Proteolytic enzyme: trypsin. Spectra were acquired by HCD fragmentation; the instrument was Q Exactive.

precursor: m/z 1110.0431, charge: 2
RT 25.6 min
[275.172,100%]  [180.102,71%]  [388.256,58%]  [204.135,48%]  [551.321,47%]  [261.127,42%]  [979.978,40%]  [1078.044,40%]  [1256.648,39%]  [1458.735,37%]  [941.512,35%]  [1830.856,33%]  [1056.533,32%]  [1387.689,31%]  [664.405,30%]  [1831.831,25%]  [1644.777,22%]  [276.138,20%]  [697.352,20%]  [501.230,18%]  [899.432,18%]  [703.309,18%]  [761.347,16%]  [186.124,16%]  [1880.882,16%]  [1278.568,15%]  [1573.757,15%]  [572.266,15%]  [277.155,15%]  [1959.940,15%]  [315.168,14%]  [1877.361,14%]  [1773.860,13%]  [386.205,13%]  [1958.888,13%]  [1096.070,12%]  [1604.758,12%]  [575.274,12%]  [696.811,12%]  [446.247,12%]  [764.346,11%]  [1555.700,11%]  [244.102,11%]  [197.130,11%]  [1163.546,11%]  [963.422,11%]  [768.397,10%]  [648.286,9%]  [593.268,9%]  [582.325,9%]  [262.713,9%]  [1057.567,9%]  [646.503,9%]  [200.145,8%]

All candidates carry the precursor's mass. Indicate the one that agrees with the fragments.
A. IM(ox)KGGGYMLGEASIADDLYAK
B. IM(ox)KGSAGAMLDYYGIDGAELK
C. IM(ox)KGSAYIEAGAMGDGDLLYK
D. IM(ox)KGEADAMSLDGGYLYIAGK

Answer: D
b and y ions matched in the spectrum: 5 for A, 5 for B, 5 for C and 24 for D.

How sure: 99%
Assigned peaks: {"y(2)-H2O": 186.124, "b(2)-CH4SO": 197.130, "y(2)": 204.135, "b(2)": 261.127, "y(3)": 275.172, "int M(ox)K": 276.138, "int YL": 277.155, "int KGE": 315.168, "int KGEA": 386.205, "y(4)": 388.256, "b(4)": 446.247, "y(5)": 551.321, "b(6)-CH4SO": 582.325, "y(6)": 664.405, "b(14)++": 696.811, "b(7)-CH4SO": 697.352, "b(7)": 761.347, "b(9)-CH4SO": 899.432, "y(9)": 941.512, "b(9)": 963.422, "y(19)++": 979.978, "y(10)": 1056.533, "parent-CH4SO++": 1078.044, "b(11)": 1163.546, "y(12)": 1256.648, "b(12)": 1278.568, "y(13)": 1387.689, "y(14)": 1458.735, "b(15)": 1555.700, "y(15)": 1573.757, "b(16)-CH4SO": 1604.758, "y(16)": 1644.777, "y(17)": 1773.860, "y(18)": 1830.856, "b(17)": 1831.831}